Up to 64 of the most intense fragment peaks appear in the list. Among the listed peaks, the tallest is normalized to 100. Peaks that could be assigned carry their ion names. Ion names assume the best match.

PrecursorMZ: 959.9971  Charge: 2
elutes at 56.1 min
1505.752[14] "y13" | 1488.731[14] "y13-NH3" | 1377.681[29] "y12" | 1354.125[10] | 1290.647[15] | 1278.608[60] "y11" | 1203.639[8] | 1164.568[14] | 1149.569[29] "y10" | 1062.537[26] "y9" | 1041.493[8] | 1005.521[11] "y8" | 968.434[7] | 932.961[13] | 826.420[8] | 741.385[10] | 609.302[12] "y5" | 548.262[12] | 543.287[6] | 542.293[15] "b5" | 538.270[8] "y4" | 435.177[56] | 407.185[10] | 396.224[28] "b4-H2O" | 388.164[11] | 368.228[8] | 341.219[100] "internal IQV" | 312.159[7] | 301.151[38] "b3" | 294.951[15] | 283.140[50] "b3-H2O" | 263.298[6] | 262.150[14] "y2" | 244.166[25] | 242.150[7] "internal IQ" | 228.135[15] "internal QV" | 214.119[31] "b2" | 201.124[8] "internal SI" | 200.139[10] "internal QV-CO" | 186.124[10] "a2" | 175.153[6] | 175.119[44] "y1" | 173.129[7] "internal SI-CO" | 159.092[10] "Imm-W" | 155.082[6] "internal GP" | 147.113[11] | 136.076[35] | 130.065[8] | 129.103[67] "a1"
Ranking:
1) [+57.0215]-VGSIQVESGPWLAFESR: 0.70
Neutral mass: 1917.980 Da

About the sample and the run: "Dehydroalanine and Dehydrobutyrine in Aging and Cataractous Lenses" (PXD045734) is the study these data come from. Species sampled: Homo sapiens. Experimental condition: material: lens fiber cells; extract: urea-insoluble fraction; lens region: cortex. The digestion used trypsin. Which instrument and fragmentation? Q Exactive and HCD.